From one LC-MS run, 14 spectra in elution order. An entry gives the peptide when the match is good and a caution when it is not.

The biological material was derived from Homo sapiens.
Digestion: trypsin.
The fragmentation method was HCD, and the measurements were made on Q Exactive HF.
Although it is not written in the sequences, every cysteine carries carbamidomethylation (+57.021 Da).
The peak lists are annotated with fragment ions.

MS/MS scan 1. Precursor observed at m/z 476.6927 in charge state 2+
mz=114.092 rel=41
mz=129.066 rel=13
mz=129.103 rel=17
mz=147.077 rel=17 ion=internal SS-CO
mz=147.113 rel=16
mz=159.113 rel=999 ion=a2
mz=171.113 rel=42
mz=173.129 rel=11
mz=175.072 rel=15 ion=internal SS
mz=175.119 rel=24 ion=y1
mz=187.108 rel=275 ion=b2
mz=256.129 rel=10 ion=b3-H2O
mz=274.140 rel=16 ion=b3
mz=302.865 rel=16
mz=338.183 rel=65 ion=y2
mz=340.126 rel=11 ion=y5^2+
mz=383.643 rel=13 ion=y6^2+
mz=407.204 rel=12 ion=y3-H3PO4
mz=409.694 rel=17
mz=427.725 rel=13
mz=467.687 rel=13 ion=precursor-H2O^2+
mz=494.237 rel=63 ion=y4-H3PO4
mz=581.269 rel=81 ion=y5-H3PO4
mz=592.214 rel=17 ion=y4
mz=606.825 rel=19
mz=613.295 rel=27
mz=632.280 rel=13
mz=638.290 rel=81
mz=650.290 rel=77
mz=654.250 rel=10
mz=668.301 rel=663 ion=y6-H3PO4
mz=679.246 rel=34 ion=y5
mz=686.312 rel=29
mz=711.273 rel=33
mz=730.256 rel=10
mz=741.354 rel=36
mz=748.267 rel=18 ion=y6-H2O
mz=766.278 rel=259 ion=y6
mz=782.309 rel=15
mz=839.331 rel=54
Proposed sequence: SVSSSS[Phospho]YR [more likely than not]; alternatively SVSSS[Phospho]SYR [less likely]

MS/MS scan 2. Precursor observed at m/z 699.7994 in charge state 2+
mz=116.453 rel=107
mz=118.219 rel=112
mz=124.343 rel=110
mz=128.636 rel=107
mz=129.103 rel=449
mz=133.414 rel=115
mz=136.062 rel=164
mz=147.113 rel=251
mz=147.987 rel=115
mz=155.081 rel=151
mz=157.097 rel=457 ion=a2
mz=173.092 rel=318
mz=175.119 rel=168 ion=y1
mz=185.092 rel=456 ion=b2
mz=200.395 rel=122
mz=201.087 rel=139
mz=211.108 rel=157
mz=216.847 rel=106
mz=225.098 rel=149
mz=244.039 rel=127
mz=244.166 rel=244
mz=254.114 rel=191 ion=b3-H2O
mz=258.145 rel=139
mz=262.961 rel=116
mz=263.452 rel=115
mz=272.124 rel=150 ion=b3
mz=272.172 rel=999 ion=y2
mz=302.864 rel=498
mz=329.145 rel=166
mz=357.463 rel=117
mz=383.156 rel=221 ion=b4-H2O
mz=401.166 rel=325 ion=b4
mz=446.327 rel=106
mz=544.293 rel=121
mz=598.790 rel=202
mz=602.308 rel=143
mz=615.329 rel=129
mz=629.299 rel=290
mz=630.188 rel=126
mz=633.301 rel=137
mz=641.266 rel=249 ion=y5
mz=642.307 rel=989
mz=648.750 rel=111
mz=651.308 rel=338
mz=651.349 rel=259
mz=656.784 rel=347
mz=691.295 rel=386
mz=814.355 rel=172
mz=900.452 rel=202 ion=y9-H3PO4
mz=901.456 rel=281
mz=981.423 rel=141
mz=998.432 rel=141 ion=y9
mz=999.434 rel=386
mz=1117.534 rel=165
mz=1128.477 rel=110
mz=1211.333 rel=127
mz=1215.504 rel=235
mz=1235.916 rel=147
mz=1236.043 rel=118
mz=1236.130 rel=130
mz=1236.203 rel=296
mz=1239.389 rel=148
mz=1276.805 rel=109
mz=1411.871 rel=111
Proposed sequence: SPSEGQTATTS[Phospho]PR [highly likely]; alternatively SPSEGQTAT[Phospho]TSPR [less likely]
Calculated mass: 1397.5824 Da

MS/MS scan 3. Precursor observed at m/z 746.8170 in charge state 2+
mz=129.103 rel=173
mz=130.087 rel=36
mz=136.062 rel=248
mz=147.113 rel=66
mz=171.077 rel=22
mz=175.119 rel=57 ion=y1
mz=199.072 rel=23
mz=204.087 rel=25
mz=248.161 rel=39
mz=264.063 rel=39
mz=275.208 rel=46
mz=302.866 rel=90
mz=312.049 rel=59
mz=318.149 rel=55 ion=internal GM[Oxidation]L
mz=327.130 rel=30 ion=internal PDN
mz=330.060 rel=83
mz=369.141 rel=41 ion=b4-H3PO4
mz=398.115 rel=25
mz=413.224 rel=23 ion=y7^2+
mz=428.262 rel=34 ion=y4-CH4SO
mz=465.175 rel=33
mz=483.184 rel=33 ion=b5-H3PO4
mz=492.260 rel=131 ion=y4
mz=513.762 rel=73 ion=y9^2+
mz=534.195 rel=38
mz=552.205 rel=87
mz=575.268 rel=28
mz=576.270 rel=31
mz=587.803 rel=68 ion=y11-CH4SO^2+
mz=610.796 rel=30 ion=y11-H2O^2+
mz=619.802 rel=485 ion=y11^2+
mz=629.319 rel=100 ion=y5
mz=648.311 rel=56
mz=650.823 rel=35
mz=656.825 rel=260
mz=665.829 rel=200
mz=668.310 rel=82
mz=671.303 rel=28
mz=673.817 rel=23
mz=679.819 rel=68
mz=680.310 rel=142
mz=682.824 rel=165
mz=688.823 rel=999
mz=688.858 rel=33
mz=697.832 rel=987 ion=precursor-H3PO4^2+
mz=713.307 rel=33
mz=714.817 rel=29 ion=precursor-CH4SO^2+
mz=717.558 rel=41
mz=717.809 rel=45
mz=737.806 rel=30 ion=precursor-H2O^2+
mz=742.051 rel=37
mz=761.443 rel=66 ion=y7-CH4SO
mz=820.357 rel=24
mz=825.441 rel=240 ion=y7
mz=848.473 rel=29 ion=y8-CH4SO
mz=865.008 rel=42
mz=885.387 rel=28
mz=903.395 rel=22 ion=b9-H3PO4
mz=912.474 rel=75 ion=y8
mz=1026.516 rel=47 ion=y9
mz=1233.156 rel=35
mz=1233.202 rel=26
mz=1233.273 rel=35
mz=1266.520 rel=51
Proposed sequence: SS[Phospho]PDNSPVHGM[Oxidation]LR [more likely than not]; alternatively S[Phospho]SPDNSPVHGM[Oxidation]LR [less likely]

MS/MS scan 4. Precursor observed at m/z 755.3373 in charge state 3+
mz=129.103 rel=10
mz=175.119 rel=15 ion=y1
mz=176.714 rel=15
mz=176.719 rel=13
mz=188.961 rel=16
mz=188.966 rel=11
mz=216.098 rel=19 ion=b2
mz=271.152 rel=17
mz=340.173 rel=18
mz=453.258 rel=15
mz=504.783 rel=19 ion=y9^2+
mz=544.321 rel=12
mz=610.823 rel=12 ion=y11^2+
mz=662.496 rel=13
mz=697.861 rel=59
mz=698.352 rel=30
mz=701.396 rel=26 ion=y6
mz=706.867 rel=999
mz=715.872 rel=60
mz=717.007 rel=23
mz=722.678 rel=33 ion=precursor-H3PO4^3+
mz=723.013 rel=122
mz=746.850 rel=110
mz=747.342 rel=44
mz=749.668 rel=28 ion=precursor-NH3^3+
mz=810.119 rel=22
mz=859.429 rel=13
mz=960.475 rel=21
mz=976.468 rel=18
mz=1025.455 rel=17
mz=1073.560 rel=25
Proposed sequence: TNSSDSERS[Phospho]PDLGHSTQIPR [about even]; alternatively TNSS[Phospho]DSERSPDLGHSTQIPR [less likely]; alternatively TNS[Phospho]SDSERSPDLGHSTQIPR [less likely]; alternatively TNSSDS[Phospho]ERSPDLGHSTQIPR [less likely]

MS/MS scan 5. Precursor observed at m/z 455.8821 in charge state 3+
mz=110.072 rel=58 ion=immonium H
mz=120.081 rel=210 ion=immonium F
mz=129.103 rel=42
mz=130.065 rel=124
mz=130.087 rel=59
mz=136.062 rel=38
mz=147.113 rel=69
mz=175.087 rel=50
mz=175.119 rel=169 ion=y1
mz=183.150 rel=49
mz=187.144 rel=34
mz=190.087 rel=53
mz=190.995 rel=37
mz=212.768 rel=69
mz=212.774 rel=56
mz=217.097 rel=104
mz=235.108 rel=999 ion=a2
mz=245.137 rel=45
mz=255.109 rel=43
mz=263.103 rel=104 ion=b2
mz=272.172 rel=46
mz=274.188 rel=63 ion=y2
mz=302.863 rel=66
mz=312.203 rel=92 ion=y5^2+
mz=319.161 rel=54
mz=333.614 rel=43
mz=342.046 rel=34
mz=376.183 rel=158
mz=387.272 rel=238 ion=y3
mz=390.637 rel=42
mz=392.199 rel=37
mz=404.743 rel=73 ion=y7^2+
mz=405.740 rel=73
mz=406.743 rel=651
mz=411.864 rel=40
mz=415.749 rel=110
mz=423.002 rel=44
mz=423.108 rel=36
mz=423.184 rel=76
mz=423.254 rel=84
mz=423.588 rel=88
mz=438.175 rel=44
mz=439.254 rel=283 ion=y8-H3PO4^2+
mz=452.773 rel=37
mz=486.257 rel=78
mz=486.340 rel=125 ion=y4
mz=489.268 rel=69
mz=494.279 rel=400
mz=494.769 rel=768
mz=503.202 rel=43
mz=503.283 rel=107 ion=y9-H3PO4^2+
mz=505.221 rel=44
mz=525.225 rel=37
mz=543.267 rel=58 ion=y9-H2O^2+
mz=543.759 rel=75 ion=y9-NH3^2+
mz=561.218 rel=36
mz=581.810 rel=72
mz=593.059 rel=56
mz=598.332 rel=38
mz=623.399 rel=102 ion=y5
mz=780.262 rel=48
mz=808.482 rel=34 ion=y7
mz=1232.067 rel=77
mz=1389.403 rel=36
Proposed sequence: DFQS[Phospho]GQHVIVR [almost certain]
Calculated mass: 1364.6238 Da | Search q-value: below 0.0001

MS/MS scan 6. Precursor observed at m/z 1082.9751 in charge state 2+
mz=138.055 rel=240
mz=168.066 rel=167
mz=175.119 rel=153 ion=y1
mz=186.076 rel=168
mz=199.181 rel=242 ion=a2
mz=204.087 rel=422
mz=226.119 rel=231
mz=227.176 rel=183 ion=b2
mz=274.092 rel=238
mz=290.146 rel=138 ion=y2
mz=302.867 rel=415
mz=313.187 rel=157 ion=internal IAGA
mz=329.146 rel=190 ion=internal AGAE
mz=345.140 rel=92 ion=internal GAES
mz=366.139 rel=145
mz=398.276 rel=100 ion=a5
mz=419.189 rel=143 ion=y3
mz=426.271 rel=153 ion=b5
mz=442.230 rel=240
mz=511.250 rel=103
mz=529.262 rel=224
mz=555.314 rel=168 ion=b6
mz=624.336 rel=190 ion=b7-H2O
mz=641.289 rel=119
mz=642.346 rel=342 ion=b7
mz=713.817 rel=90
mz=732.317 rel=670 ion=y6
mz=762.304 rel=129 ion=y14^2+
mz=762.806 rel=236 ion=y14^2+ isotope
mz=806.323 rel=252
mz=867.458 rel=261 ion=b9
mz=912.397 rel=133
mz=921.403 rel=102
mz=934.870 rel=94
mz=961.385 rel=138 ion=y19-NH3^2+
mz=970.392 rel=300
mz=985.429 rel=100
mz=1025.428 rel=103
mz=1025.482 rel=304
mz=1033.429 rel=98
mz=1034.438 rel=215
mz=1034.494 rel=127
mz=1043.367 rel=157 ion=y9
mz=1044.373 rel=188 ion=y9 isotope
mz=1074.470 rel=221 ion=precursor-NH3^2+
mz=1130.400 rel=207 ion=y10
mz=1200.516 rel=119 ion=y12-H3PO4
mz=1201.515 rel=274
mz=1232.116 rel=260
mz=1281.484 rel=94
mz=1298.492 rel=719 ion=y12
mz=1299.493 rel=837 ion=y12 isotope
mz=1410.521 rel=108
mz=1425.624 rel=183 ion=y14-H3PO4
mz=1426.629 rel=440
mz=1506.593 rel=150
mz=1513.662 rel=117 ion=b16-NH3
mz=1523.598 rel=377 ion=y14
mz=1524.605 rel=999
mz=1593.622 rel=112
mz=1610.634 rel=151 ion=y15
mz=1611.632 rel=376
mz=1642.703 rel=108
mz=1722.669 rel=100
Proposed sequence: LIAGAESPQPASGSS[Phospho]PSEEDR [highly likely]; alternatively LIAGAESPQPASGS[Phospho]SPSEEDR [less likely]
Calculated mass: 2163.9321 Da

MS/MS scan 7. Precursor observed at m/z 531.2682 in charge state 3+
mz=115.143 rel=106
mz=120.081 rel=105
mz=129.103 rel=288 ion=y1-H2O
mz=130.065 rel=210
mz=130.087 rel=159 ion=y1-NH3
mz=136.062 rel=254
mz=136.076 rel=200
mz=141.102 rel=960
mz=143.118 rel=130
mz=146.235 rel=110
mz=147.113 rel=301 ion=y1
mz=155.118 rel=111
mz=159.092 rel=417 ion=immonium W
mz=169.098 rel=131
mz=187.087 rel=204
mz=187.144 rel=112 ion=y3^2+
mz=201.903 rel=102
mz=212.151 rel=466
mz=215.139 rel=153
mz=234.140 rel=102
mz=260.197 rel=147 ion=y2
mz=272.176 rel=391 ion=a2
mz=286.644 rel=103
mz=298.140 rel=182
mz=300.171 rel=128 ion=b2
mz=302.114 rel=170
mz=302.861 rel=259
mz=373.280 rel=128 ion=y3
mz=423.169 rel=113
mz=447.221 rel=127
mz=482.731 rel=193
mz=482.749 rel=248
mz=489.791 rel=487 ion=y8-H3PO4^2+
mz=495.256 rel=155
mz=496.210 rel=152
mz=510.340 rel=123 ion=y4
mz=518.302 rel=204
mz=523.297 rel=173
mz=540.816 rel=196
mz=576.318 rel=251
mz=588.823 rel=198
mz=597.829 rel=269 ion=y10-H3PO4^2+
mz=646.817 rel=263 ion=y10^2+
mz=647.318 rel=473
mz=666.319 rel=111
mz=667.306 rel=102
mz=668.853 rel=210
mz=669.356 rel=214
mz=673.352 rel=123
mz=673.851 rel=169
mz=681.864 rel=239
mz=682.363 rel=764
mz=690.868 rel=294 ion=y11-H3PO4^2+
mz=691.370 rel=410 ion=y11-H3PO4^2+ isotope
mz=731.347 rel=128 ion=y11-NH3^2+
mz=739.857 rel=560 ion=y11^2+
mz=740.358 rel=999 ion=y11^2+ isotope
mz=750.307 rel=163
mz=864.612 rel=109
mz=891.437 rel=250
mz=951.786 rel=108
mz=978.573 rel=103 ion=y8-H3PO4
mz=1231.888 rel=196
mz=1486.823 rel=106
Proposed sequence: IWDTT[Phospho]QKEHLLK [almost certain]
Calculated mass: 1590.7807 Da

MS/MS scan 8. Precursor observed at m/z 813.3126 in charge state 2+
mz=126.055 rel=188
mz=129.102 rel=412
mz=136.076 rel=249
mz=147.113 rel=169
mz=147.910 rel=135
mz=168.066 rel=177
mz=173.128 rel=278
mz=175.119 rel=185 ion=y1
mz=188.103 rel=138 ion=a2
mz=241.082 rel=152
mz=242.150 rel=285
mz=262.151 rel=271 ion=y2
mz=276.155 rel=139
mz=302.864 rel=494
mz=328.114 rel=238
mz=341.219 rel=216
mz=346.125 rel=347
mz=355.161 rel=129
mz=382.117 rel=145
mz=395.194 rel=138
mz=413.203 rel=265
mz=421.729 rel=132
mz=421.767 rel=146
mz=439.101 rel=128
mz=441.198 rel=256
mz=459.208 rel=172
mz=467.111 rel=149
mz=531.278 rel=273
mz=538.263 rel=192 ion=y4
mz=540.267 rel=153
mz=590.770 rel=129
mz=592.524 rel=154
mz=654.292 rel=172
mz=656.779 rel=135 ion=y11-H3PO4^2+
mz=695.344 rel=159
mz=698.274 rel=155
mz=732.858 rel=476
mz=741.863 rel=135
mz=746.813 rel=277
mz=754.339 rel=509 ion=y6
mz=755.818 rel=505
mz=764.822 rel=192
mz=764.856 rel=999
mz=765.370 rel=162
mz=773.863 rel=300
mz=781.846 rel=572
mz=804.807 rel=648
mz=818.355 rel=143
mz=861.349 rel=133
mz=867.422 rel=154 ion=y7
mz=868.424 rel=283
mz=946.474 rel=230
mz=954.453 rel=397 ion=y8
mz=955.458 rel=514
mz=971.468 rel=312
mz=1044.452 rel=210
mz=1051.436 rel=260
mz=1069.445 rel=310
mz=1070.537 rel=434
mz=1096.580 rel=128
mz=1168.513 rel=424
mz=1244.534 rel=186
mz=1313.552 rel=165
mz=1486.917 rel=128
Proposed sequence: QSS[Phospho]CESITDEFSR [more likely than not]; alternatively QS[Phospho]SCESITDEFSR [less likely]

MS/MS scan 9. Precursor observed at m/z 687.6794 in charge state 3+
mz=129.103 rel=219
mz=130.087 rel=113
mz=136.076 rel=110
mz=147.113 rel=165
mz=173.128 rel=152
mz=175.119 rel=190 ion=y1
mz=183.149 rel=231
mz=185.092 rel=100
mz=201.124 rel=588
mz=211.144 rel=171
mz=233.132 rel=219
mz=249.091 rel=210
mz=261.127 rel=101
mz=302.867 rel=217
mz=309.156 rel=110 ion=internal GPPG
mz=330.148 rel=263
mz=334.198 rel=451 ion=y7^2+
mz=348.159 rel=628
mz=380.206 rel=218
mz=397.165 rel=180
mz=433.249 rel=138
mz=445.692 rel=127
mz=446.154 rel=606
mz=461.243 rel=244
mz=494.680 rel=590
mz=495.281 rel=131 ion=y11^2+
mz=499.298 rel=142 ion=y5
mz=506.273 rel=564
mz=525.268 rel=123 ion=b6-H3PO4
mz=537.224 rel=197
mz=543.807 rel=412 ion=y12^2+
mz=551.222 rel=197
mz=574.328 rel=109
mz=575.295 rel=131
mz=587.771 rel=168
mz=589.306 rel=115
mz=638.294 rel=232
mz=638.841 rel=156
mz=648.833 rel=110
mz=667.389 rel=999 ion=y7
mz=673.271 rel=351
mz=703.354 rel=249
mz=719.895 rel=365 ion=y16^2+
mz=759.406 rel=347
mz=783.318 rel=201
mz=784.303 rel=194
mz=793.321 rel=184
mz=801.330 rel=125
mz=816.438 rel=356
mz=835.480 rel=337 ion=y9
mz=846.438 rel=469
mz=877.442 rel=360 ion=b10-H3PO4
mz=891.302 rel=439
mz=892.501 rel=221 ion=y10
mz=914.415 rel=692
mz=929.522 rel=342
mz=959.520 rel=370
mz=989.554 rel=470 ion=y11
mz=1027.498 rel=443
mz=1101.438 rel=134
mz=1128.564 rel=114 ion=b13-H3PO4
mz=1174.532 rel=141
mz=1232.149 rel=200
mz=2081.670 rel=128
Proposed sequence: TSGPLS[Phospho]PPTGPPGPAPAGPAVR [about even]; alternatively TS[Phospho]GPLSPPTGPPGPAPAGPAVR [less likely]; alternatively T[Phospho]SGPLSPPTGPPGPAPAGPAVR [less likely]

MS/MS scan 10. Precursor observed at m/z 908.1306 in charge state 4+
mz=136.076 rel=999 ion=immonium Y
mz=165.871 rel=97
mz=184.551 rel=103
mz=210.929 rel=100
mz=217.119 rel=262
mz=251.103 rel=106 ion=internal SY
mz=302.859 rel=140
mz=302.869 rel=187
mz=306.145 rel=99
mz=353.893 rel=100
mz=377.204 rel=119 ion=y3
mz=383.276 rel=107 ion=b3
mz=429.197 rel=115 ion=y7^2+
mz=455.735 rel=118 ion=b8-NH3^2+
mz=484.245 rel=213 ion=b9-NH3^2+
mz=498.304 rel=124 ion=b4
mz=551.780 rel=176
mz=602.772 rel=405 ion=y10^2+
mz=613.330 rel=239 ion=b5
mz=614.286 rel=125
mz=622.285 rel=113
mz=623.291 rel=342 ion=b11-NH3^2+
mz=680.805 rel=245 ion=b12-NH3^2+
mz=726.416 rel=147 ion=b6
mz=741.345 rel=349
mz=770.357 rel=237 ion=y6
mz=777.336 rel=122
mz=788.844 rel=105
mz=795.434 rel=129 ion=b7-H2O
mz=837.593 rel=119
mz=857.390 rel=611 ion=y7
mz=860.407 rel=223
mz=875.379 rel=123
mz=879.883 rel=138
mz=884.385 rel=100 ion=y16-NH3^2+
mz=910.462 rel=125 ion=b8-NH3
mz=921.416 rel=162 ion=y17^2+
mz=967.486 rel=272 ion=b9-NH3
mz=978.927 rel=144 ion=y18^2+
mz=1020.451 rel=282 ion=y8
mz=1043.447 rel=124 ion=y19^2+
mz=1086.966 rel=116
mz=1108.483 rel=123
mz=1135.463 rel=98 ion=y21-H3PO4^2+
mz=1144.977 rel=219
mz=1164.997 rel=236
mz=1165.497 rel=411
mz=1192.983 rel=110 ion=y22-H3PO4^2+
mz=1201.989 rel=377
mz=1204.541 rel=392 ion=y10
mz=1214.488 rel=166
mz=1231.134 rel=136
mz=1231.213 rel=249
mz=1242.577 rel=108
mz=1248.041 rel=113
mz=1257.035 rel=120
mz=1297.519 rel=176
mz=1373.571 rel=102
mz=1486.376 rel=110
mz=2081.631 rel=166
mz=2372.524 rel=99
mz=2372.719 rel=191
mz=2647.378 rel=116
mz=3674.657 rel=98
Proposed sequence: RLLDDISNGYDDS[Phospho]EDGGHTLGDPSYSYETTEK [about even]; alternatively RLLDDISNGY[Phospho]DDSEDGGHTLGDPSYSYETTEK [about even]

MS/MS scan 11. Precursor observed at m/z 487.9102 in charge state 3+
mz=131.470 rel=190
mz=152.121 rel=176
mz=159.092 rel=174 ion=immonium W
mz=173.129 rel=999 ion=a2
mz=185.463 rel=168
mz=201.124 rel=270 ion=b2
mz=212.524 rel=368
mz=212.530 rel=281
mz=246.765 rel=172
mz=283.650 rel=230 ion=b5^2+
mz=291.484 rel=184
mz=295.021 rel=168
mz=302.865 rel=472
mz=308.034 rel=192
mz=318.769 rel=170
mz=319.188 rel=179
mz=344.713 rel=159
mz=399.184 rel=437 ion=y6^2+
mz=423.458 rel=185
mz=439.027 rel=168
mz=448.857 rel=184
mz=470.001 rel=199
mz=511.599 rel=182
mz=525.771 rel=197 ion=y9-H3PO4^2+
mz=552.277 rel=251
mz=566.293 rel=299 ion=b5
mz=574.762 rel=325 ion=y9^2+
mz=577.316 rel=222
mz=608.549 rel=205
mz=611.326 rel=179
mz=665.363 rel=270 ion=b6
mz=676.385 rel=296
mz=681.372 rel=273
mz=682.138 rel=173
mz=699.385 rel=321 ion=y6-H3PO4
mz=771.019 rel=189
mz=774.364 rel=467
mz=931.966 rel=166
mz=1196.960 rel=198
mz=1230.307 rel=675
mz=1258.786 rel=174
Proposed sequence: LSIHDVPS[Phospho]SLWK [about even]; alternatively LSIHDVPSS[Phospho]LWK [about even]

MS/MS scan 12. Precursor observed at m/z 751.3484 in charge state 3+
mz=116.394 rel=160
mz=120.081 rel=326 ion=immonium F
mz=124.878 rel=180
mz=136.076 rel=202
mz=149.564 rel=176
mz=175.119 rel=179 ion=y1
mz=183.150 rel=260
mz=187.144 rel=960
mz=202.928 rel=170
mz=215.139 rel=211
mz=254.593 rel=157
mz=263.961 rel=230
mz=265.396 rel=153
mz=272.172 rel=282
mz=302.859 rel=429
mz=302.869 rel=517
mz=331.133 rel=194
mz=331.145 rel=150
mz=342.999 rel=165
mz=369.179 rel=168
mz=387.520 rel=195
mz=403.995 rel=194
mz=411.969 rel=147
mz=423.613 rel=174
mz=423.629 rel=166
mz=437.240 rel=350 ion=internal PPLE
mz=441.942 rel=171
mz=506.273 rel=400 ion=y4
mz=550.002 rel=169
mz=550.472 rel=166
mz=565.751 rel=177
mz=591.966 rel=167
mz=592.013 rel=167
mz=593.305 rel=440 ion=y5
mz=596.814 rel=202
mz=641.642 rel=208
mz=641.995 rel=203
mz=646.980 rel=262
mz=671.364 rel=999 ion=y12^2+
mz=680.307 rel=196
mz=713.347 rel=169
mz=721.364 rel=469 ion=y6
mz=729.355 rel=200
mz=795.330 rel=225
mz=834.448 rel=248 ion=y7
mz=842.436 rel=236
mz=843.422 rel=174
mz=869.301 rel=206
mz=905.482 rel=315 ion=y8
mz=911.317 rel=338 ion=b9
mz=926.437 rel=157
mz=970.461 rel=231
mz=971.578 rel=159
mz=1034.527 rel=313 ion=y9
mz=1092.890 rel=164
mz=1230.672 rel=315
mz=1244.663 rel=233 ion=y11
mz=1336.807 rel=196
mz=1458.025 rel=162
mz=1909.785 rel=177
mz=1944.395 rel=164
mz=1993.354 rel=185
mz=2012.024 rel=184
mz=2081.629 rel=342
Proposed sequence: EASS[Phospho]PSSANPPLEALQSPSFR [about even]; alternatively EAS[Phospho]SPSSANPPLEALQSPSFR [less likely]; alternatively EASSPS[Phospho]SANPPLEALQSPSFR [less likely]; alternatively EASSPSS[Phospho]ANPPLEALQSPSFR [less likely]

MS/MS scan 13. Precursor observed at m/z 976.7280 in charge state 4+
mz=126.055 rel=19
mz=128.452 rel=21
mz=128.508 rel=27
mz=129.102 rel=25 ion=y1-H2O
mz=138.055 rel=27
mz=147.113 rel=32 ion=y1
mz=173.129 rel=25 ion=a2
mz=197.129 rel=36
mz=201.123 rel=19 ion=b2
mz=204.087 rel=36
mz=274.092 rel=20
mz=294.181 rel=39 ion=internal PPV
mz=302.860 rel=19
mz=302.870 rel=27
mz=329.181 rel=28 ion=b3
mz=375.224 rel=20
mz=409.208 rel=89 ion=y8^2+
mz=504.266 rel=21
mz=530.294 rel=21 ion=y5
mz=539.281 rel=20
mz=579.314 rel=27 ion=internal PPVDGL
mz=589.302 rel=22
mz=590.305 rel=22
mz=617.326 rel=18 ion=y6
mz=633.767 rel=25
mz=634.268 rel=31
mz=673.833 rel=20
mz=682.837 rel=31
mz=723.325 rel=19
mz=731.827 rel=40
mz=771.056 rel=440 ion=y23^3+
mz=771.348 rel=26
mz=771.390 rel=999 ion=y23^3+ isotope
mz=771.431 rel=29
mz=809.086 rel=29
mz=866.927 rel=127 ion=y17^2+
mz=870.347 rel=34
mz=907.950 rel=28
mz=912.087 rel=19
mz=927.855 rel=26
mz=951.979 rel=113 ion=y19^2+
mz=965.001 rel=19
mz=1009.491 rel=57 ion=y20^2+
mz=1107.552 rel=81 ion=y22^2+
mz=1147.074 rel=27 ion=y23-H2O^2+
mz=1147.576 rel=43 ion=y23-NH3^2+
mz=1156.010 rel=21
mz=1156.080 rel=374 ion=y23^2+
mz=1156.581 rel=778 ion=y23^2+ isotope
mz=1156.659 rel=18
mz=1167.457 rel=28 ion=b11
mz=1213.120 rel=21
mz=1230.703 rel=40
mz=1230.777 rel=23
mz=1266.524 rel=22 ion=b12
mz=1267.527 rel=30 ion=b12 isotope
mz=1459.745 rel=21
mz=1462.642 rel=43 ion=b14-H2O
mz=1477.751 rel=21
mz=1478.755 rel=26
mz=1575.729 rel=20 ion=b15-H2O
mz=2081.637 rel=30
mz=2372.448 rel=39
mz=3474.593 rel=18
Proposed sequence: SIQTS[Phospho]PTEEGGVLTLPPVDGLPGRPPCPPGAESGPQTK [more likely than not]; alternatively SIQT[Phospho]SPTEEGGVLTLPPVDGLPGRPPCPPGAESGPQTK [less likely]; alternatively SIQTSPT[Phospho]EEGGVLTLPPVDGLPGRPPCPPGAESGPQTK [less likely]

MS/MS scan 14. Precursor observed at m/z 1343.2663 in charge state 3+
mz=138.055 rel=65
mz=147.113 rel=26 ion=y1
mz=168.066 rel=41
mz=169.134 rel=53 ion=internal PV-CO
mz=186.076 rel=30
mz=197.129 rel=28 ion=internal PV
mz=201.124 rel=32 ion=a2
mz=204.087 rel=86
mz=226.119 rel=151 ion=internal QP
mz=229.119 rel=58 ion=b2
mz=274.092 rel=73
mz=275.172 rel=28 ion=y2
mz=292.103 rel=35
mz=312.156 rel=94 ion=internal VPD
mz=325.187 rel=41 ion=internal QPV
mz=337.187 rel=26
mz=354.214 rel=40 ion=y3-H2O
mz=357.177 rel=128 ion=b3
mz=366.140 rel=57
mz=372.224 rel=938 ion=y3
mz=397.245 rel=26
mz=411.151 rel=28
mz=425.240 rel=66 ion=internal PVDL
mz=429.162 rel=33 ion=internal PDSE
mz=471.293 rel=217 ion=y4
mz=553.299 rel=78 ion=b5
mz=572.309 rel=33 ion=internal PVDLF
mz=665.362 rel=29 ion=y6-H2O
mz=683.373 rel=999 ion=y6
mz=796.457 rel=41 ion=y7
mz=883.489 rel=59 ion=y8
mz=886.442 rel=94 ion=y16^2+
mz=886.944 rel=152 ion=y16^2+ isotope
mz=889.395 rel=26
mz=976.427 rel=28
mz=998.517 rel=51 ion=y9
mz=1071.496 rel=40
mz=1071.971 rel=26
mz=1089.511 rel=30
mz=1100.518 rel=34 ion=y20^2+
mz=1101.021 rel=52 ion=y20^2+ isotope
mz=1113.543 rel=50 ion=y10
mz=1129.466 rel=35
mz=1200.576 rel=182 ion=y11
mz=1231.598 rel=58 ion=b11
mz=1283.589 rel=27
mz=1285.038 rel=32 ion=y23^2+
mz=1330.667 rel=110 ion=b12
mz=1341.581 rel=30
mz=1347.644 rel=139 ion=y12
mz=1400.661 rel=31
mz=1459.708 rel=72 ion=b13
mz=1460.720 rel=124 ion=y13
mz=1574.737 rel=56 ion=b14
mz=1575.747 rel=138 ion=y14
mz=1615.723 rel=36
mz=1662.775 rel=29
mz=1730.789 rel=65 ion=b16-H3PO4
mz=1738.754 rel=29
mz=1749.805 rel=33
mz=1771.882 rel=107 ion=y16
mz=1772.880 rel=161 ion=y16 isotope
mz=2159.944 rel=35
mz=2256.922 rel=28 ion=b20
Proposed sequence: VEQPVPDHSELVEDSS[Phospho]PDSEPVDLFSDDSIPDVPQK [more likely than not]; alternatively VEQPVPDHSELVEDS[Phospho]SPDSEPVDLFSDDSIPDVPQK [less likely]